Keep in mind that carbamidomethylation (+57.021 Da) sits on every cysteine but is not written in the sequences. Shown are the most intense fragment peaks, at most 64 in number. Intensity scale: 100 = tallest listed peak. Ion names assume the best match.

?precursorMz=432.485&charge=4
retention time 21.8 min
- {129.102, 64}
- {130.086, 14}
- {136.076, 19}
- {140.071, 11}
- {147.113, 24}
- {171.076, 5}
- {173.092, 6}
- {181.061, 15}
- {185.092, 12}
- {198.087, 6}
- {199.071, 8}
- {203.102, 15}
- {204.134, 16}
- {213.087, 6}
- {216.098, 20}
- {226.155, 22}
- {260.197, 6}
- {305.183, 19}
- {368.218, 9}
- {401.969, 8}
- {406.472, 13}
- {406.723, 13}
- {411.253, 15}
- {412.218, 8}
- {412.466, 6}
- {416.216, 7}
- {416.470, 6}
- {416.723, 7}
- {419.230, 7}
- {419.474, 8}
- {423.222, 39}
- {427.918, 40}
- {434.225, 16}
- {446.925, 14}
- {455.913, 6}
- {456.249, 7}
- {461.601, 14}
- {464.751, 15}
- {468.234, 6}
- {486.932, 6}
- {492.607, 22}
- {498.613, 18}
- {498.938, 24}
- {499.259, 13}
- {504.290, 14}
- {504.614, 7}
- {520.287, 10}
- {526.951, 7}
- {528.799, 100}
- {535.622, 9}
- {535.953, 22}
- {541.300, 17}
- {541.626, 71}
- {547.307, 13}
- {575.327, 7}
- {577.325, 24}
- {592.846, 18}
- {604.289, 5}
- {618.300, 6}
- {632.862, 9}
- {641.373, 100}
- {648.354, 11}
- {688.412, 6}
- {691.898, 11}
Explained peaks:
- y1, 147.113
- y4, 504.290
- y5, 575.327
- y6, 688.412
- y9^2, 528.799
- y10^2, 592.846
- y11^2, 641.373
- y11^3, 427.918
- y12^2, 691.898
- y12^3, 461.601
- y13^3, 504.614
- y14^3, 547.307
- b2, 216.098
- y1-18, 129.102
- y1-17, 130.086
- y9-17^2, 520.287
- y11-17^2, 632.862
- b2-18, 198.087
- b2-17, 199.071
- ETPK internal, 456.249
Plausible peptides:
1) SQETPKPRDLASNRK - 0.99
Calculated mass: 1725.9122 Da; Matched intensity: 45%; Cleavages seen: 10 of 14; Residues whose order the peaks leave open: P7-D9, S12-R14

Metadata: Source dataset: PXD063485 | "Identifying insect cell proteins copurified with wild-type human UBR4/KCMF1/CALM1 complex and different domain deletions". The sample material stems from Trichoplusia ni. The sample: strain: High Five cells; material: purified recombinant human UBR4/KCMF1/CALM1 complex with copurified insect proteins; extract: HisTrap affinity and size-exclusion purification. Proteins were digested with trypsin. Instrument: Orbitrap Exploris 480, HCD.